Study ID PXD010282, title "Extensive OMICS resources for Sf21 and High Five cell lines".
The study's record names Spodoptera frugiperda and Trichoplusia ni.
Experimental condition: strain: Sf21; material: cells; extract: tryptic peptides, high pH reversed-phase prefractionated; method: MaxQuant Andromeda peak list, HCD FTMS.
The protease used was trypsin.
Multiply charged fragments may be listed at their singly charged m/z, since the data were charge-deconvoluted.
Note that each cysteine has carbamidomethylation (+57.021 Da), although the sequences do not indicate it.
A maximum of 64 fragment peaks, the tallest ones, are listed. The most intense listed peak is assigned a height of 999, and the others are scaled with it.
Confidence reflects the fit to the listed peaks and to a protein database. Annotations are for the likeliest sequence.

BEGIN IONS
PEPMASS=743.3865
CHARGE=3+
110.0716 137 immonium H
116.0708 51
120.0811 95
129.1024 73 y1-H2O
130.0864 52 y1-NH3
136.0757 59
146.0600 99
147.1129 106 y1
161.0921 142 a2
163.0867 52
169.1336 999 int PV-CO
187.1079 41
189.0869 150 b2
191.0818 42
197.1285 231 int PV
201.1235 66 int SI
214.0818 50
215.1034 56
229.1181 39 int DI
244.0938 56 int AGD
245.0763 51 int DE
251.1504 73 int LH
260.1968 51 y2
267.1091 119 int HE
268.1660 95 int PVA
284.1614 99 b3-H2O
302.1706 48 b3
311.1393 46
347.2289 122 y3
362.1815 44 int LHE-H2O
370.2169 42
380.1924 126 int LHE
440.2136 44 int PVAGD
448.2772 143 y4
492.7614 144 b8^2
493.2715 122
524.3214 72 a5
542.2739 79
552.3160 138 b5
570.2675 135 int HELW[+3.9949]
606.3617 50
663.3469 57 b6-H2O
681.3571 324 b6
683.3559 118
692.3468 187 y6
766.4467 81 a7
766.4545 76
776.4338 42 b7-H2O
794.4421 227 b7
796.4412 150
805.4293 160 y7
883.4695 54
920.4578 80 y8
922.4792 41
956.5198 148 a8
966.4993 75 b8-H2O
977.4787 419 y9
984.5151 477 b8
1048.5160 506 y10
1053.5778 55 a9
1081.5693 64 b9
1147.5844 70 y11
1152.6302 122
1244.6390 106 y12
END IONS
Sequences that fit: {"TSILHELW[+3.9949]PVAGDIDETSIK": "very likely"}
PTMs: oxidation to kynurenine on W8
Chemical formula: C99H158N24O34
Calculated mass: 2227.1372 Da
Precursor error: +0.2 ppm
Cleavages seen: 16 of 19
Observed mass: 2227.138 Da
Order not shown by the fragments: T1-S2, L4-H5, D15-E16